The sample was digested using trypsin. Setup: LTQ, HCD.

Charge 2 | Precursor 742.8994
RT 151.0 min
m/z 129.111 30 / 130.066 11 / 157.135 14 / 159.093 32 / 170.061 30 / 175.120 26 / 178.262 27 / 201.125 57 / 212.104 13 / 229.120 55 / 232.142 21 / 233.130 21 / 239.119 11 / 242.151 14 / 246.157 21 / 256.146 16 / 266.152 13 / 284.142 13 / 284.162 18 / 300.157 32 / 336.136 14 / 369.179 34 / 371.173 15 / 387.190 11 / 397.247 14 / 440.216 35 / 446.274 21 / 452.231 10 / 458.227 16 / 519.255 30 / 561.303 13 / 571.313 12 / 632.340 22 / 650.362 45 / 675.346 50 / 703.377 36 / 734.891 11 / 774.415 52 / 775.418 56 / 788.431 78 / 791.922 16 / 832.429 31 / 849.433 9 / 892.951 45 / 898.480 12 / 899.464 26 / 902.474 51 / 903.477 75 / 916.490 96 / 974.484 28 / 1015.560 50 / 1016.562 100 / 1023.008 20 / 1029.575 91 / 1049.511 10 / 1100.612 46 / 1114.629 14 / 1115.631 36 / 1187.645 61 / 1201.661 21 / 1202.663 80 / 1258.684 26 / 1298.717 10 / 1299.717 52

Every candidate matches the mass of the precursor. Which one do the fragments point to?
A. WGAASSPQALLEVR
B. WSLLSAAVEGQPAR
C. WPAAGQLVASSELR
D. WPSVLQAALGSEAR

D, peptide WPSVLQAALGSEAR. Matched ions (b and y): 2 for A, 4 for B, 4 for C and 13 for D.

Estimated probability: 0.99
Assignments:
159.093,immonium W
175.120,y1
242.151,internal-ALG
246.157,y2
256.146,a2
266.152,internal-PSV-H2O
284.142,b2
284.162,internal-PSV
371.173,b3
387.190,internal-LGSE
397.247,internal-PSVL
452.231,b4-H2O
519.255,y5
632.340,y6
703.377,y7
774.415,y8
902.474,y9
1015.560,y10
1114.629,y11
1201.661,y12
1298.717,y13